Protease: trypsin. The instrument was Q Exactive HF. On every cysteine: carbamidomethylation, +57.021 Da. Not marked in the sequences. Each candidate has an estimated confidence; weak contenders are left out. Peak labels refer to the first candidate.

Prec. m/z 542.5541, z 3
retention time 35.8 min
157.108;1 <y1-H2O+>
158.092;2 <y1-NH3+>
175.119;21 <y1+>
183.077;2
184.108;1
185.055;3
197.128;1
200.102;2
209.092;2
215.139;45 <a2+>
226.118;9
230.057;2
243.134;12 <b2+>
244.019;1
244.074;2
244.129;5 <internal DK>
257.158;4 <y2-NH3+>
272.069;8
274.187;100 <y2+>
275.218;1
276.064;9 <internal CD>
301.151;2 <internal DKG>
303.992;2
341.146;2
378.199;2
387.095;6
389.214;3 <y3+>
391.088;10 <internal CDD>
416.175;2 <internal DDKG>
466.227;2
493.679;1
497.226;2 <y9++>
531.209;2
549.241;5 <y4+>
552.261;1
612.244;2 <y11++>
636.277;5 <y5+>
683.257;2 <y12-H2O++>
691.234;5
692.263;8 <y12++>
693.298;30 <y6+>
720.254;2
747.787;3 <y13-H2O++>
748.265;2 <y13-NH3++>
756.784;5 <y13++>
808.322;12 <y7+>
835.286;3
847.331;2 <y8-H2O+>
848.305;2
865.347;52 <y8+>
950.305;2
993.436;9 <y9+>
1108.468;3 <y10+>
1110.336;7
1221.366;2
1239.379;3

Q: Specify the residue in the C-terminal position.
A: R (arginine).

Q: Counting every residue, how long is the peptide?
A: Its length is 14 residues.

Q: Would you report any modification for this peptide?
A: No modifications to list.

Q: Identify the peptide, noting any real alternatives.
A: IECDDKGDGSCDVR
Confidence in the match: 0.99
Other contenders: none found

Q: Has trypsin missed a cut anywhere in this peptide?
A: The missed-cleavage count is 1, with no cut after K6.

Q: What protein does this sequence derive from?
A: Filamin-A (FLNA, P21333), residues 621 to 634; the same sequence is also encoded elsewhere (other genes: 1).

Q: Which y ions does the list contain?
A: y1, y2, y3, y4, y5, y6, y7, y8, y9, y10, y11, y12 and y13.

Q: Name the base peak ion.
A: Ion y2+ is the peak at m/z 274.187: the last 2 residues (VR), charge 1+.